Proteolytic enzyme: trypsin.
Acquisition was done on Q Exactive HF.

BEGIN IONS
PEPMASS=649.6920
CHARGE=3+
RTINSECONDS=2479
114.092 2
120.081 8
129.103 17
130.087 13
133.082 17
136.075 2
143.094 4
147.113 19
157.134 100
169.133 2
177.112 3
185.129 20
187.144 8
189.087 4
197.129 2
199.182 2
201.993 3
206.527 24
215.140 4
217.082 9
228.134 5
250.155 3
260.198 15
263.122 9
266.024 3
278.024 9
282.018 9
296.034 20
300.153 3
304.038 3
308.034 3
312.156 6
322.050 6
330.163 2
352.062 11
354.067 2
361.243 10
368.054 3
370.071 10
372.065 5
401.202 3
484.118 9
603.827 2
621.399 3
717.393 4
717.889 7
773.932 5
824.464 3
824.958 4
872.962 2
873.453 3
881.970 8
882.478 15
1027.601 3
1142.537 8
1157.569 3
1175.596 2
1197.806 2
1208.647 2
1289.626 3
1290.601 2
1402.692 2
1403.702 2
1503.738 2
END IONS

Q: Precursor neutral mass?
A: It comes to 1946.054 Da, via (m/z − 1.00728) × 3.

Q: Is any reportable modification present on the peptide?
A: No.

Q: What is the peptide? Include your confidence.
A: {"AIDTINLANREDFLTLK": "99%"}

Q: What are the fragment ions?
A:
  120.081 imm. F
  129.103 y1-H2O
  130.087 y1-NH3
  147.113 y1
  157.134 a2
  185.129 b2
  187.144 TI-CO internal
  189.087 DT-CO internal
  197.129 TI-H2O internal
  215.140 TI internal
  217.082 DT internal
  228.134 IN internal
  260.198 y2
  300.153 b3
  312.156 IDT-H2O internal
  330.163 IDT internal
  361.243 y3
  401.202 b4
  603.827 y10++
  621.399 y5
  717.393 y12++
  773.932 y13++
  824.464 y14++
  824.958 y14++ iso1
  872.962 y15-H2O++
  873.453 y15-NH3++
  881.970 y15++
  882.478 y15++ iso1